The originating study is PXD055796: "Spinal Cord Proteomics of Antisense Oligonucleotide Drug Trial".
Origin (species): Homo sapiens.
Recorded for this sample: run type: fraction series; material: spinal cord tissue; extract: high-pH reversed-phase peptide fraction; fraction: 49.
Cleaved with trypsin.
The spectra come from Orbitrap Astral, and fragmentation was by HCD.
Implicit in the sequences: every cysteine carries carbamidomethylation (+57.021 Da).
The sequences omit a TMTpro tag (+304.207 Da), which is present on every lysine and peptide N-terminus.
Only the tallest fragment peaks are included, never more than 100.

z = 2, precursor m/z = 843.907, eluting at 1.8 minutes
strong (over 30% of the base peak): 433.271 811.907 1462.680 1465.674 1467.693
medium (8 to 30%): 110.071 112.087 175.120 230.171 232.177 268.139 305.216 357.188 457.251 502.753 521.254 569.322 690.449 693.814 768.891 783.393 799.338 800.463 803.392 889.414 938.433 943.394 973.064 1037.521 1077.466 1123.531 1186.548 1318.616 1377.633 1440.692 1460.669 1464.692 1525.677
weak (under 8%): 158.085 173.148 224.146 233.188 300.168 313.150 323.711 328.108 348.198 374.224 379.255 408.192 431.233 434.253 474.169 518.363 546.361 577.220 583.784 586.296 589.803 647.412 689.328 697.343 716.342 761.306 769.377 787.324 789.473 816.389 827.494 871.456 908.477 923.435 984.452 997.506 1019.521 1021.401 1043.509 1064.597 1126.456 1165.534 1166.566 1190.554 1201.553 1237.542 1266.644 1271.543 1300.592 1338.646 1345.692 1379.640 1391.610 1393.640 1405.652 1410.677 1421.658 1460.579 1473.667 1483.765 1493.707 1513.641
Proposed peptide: QLTCTEEM(+15.99)AQR
How sure: firm
Calculated monoisotopic mass: 1685.8037 Da | Bonds covered: 7 of 10 | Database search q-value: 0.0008 | Protein: Na(+)/H(+) exchange regulatory cofactor NHE-RF2 (NHERF2, Q15599) | Protein positions: 100-110 | Species: Homo sapiens | Residues whose order the peaks leave open: C4-T5, M8-Q10
What each peak is:
112.087	imm. R-17
175.120	y1
305.216	cleaved tag
357.188	y3-17
433.271	b1
457.251	y4-64
518.363	a2
521.254	y4
546.361	b2
586.296	y5-64
647.412	b3
811.907	precursor-64^2
816.389	y7-64
908.477	b5
1019.521	b6-18
1037.521	b6
1077.466	y9-64
1166.566	b7
1190.554	y10-64
1237.542	y10-17